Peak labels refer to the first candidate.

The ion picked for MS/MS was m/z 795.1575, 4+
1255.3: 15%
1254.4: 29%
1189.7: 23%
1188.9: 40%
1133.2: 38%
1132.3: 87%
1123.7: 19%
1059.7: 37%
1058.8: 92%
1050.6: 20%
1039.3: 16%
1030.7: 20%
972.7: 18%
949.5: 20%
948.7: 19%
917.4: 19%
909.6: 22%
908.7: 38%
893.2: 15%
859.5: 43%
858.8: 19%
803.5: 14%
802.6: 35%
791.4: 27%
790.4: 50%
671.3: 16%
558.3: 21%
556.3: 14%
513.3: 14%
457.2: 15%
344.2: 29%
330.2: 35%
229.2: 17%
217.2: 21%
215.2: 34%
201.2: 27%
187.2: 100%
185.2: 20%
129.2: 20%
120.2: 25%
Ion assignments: immonium F 120.2 | a2 187.2 | b2 215.2 | b3 330.2 | y4 556.3 | b5 558.3 | b6 671.3 | y6 790.4 | y6 M+1 791.4 | y13^2 802.6 | y14^2 858.8 | y15^2 908.7 | y18^2 1058.8 | y19^2 1132.3 | y20^2 1188.9 | y21^2 1254.4
Ranking:
1) TLDLDIMLFGNEVINTERLTVPHYDMK (prob. 90%)
Molecular formula: C141H225N35O44S2
Calculated mass: 3176.5886 Da
Precursor error: +3.9 ppm
Share of listed intensity explained: 56%
Bonds covered: 12 of 26
Measured neutral mass: 3176.601 Da
Residues whose order the peaks leave open: T1-L2, L4-D5, G10-E12, N15-V21, P22-H23, Y24-K27

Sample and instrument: Enzyme used for proteolysis: trypsin. Mass spectrometer Orbitrap Fusion, fragmentation HCD. The fragment scans are low resolution (about ±0.5 m/z).